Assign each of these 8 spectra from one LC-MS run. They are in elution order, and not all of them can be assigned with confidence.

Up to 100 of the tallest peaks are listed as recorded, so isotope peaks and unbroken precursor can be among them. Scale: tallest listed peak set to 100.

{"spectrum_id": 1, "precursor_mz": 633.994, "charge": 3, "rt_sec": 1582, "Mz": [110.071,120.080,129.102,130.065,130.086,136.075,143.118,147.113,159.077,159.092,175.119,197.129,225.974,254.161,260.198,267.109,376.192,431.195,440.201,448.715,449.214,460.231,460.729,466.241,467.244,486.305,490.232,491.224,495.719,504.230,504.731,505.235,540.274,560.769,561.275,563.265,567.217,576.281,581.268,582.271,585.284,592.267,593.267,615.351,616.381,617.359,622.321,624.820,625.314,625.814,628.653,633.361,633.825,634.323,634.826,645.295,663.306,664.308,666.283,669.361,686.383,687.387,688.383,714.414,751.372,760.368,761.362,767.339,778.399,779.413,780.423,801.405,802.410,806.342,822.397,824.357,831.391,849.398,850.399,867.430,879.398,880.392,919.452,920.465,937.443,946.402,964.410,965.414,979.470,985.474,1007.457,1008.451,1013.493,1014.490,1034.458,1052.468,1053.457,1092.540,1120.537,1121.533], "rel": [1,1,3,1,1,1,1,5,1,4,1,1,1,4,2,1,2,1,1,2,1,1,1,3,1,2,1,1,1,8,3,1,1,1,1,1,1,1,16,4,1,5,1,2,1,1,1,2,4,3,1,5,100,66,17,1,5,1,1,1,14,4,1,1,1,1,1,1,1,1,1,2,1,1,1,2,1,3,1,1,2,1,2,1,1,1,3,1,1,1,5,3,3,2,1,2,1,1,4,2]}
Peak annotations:
| m/z | ion |
|---|---|
| 110.071 | Imm-H |
| 129.102 | y1-H2O |
| 130.086 | y1-NH3 |
| 147.113 | y1 |
| 260.198 | y2 |
| 376.192 | y6^2 |
| 460.231 | y8^2 |
| 460.729 | y8^2+i |
| 622.321 | y5 |
| 751.372 | y6 |
| 761.362 | b14-NH3^2 |
| 779.413 | y14-H2O^2 |
| 822.397 | y7 |
| 867.430 | b8 |
| 919.452 | y8 |
Proposed peptide: VSHNQLTSLPAETC(+57.02)TLK picked at isotope +1 0.85
Elemental formula: C80H135N23O28S; Observed mass: 1898.960 Da (M+1 peak)

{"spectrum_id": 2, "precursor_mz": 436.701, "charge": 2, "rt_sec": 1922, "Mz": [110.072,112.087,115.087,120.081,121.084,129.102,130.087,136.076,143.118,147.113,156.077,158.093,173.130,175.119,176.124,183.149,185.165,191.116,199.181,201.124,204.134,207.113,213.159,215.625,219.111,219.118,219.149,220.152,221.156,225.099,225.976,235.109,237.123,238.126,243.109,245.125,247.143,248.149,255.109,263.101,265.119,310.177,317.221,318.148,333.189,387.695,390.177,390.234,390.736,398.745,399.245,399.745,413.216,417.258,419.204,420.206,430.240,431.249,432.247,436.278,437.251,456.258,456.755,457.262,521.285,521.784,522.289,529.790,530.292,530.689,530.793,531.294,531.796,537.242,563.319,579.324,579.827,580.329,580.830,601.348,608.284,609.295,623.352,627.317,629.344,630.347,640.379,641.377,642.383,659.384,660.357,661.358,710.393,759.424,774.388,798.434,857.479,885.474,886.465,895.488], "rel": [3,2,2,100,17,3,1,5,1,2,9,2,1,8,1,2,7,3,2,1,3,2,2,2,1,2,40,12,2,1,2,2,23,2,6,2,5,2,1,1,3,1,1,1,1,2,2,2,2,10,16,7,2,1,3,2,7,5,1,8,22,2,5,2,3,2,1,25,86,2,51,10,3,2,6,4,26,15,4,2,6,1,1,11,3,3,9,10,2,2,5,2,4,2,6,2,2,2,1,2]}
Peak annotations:
| m/z | ion |
|---|---|
| 110.072 | Imm-H |
| 120.081 | Imm-F |
| 121.084 | Imm-F+i |
| 136.076 | Imm-Y |
| 156.077 | y1 |
| 225.099 | y2-H2O |
| 237.123 | a2 |
| 238.126 | a2+i |
| 243.109 | y2 |
| 265.119 | b2 |
| 318.148 | b3-H2O |
| 390.177 | y3 |
| 537.242 | y4 |
| 608.284 | y5 |
Proposed peptide: TYAFFSH 0.60
Observed mass: 871.387 Da

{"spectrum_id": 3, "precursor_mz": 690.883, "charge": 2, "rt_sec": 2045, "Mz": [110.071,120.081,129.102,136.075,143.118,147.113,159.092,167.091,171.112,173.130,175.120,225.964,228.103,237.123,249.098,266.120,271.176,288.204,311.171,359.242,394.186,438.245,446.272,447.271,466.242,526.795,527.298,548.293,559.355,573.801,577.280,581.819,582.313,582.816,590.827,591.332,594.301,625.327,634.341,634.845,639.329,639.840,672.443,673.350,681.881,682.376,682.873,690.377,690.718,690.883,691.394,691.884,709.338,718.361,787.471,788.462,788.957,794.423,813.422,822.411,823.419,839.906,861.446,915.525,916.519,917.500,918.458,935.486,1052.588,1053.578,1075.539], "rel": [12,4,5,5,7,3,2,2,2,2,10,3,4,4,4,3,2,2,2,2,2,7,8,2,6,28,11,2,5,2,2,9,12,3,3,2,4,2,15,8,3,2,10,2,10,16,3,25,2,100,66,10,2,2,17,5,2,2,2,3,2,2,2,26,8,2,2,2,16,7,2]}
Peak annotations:
| m/z | ion |
|---|---|
| 110.071 | Imm-H |
| 173.130 | a2 |
| 175.120 | y1 |
| 271.176 | y2-NH3 |
| 288.204 | y2 |
| 311.171 | b3-H2O |
| 359.242 | y3 |
| 394.186 | int QHQ |
| 438.245 | a4 |
| 446.272 | y4 |
| 447.271 | y4+i |
| 466.242 | b4 |
| 526.795 | y9^2 |
| 527.298 | y9^2+i |
| 559.355 | y5 |
| 577.280 | b5-NH3 |
| 581.819 | y10-H2O^2 |
| 582.313 | y10-NH3^2 |
| 582.816 | y10-NH3^2+i |
| 590.827 | y10^2 |
| 591.332 | y10^2+i |
| 594.301 | b5 |
| 634.341 | y11^2 |
| 634.845 | y11^2+i |
| 672.443 | y6 |
| 681.881 | precursor-H2O^2 |
| 682.376 | precursor-NH3^2 |
| 682.873 | precursor-NH3^2+i |
| 690.883 | precursor^2 |
| 709.338 | b6 |
| 787.471 | y7 |
| 794.423 | a7 |
| 822.411 | b7 |
| 823.419 | b7+i |
| 915.525 | y8 |
| 918.458 | b8-NH3 |
| 935.486 | b8 |
| 1052.588 | y9 |
Proposed peptide: LSQHQDLLSAIR 0.99
Elemental formula: C59H101N19O19; Observed mass: 1379.751 Da

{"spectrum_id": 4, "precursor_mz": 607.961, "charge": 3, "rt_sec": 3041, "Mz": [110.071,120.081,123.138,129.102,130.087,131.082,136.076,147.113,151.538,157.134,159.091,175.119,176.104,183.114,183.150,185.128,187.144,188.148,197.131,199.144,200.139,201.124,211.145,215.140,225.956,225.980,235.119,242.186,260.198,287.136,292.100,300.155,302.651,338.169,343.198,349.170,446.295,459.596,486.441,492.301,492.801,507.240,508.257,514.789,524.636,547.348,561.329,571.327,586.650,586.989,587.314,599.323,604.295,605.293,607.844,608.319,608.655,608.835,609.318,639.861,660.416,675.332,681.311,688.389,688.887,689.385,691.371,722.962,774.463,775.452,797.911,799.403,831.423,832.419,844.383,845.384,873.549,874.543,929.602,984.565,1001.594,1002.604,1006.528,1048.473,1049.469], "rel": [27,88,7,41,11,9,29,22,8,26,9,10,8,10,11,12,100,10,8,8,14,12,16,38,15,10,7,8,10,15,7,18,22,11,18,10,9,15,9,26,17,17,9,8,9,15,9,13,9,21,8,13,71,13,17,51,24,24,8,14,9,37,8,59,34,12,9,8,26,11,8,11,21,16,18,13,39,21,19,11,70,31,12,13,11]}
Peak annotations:
| m/z | ion |
|---|---|
| 120.081 | Imm-F |
| 129.102 | y1-H2O |
| 130.087 | y1-NH3 |
| 147.113 | y1 |
| 157.134 | a2 |
| 185.128 | b2 |
| 300.155 | b3 |
| 302.651 | y6^2 |
| 338.169 | y7^2 |
| 349.170 | y3 |
| 507.240 | y5 |
| 604.295 | y6 |
| 605.293 | y6+i |
| 675.332 | y7 |
| 831.423 | y9 |
| 832.419 | y9+i |
| 844.383 | b8 |
| 845.384 | b8+i |
| 1048.473 | b10 |
| 1049.469 | b10+i |
Proposed peptide: AIN(+0.98)PENGFFGVAPGTSDK 0.80 / AINPEN(+0.98)GFFGVAPGTSDK 0.20
Observed mass: 1820.861 Da

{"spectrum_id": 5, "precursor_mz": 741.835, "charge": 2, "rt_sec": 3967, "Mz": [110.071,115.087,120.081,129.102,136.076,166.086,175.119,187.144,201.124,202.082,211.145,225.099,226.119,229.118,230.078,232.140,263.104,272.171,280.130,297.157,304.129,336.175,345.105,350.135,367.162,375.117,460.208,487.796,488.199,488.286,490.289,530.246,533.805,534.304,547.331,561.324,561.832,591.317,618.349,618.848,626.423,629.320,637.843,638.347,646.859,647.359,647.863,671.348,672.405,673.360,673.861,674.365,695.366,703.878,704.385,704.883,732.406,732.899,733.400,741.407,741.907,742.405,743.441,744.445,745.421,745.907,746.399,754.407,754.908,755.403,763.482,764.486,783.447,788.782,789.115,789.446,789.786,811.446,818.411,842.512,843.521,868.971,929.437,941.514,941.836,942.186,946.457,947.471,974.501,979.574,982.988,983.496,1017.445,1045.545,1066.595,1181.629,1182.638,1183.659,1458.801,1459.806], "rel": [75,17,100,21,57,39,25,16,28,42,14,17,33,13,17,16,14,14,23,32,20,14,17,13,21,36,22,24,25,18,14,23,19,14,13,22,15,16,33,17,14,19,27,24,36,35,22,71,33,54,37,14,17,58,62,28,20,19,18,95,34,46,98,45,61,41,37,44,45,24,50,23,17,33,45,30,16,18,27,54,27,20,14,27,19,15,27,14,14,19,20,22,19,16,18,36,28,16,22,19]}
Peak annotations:
| m/z | ion |
|---|---|
| 120.081 | Imm-F |
| 166.086 | y1 |
| 263.104 | y2-NH3 |
| 280.130 | y2 |
| 350.135 | y3-NH3 |
| 367.162 | y3 |
| 375.117 | b4 |
| 460.208 | a5 |
| 488.199 | b5 |
| 1017.445 | b10 |
Proposed peptide: GSDDISLEEAVSNF 0.90
Elemental formula: C62H95N15O27; Observed mass: 1481.655 Da

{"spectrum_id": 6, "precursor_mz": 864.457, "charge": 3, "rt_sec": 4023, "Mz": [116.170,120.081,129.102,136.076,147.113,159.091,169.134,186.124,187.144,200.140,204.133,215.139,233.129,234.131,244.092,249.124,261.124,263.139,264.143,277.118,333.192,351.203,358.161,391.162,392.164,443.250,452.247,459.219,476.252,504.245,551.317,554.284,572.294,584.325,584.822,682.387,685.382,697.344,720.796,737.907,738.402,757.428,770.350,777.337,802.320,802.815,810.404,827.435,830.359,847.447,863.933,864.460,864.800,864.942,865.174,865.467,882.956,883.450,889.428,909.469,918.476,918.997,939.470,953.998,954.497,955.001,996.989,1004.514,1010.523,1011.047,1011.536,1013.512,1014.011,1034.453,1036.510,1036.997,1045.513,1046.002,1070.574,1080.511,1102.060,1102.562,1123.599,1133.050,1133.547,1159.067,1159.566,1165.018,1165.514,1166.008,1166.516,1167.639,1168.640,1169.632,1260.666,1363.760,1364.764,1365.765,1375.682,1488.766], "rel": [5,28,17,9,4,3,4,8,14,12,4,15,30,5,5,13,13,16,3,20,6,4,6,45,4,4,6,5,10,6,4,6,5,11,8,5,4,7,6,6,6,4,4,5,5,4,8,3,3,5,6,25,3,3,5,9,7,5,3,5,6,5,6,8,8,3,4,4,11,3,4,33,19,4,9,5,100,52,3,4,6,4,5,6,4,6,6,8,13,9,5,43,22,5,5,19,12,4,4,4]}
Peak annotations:
| m/z | ion |
|---|---|
| 129.102 | y1-H2O |
| 147.113 | y1 |
| 187.144 | a2 |
| 215.139 | b2 |
| 358.161 | int LDE |
| 443.250 | b4 |
| 554.284 | b5-H2O |
| 572.294 | b5 |
| 584.325 | y11^2 |
| 584.822 | y11^2+i |
| 682.387 | y13^2 |
| 685.382 | b6 |
| 737.907 | y14-NH3^2 |
| 738.402 | y14-NH3^2+i |
| 757.428 | y7 |
| 827.435 | b8 |
| 847.447 | y16^2 |
| 864.460 | precursor^3 |
| 864.800 | precursor^3+i |
| 882.956 | y17^2 |
| 883.450 | y17^2+i |
| 909.469 | y18-H2O^2 |
| 918.476 | y18^2 |
| 953.998 | y19^2 |
| 954.497 | y19^2+i |
| 955.001 | y19^2+2i |
| 1010.523 | y20^2 |
| 1013.512 | b20-NH3^2 |
| 1014.011 | b20-NH3^2+i |
| 1070.574 | y10 |
| 1167.639 | y11 |
| 1168.640 | y11+i |
| 1363.760 | y13 |
| 1364.764 | y13+i |
| 1365.765 | y13+2i |
Proposed peptide: TLLDEIAAASDQPVPAELHATTSLK 0.99
Elemental formula: C113H187N29O40; Observed mass: 2590.349 Da

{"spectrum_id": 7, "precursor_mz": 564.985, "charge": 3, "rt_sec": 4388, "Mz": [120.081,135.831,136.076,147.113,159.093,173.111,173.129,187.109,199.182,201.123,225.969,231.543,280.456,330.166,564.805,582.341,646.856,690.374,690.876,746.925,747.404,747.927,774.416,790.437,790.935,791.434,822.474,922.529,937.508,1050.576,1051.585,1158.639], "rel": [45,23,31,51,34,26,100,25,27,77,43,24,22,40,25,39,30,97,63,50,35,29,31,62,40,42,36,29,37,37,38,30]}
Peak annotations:
| m/z | ion |
|---|---|
| 136.076 | Imm-Y |
| 147.113 | y1 |
| 173.129 | a2 |
| 201.123 | b2 |
| 330.166 | int LSE |
| 582.341 | y9^2 |
| 646.856 | y10^2 |
| 690.374 | y11^2 |
| 690.876 | y11^2+i |
| 746.925 | y12^2 |
| 790.437 | y13^2 |
| 790.935 | y13^2+i |
| 791.434 | y13^2+2i |
| 822.474 | y6 |
| 937.508 | y7 |
| 1050.576 | y8 |
| 1051.585 | y8+i |
Proposed peptide: LSLSELLDK(+57.02)VDYIK 0.40 / LSLSELLDKVD(+57.02)YIK 0.25 / LSLSELLDKVDYIK(+57.02) 0.10
Observed mass: 1691.933 Da

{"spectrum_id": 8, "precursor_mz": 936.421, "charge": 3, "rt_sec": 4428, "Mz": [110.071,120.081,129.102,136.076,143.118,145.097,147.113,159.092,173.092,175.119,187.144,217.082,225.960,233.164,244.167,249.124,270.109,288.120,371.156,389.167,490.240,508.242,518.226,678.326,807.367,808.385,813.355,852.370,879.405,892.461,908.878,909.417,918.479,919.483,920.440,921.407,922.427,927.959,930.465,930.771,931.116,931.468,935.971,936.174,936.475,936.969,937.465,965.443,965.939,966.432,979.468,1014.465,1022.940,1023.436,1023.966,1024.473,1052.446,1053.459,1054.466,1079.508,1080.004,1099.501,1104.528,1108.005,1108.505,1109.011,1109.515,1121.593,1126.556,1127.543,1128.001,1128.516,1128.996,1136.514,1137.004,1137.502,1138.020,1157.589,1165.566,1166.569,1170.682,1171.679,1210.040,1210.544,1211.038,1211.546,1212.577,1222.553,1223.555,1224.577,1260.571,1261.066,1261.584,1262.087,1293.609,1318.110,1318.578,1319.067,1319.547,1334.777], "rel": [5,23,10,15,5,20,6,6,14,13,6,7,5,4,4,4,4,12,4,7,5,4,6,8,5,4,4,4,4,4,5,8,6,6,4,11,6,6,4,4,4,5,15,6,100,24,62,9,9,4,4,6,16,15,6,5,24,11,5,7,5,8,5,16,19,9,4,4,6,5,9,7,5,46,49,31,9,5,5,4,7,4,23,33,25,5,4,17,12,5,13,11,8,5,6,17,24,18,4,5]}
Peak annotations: -
Proposed peptide: no peptide assigned
Observed mass: 2806.241 Da

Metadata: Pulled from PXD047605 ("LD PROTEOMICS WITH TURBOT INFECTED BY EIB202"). The biological source of the sample is Scophthalmus maximus. Sample details: material: liver lipid droplets; time: 48 hours post-injection; treatment: PBS injection (control). Proteins were cut into peptides with trypsin. The measurements used Q Exactive HF as the mass spectrometer and HCD for fragmentation.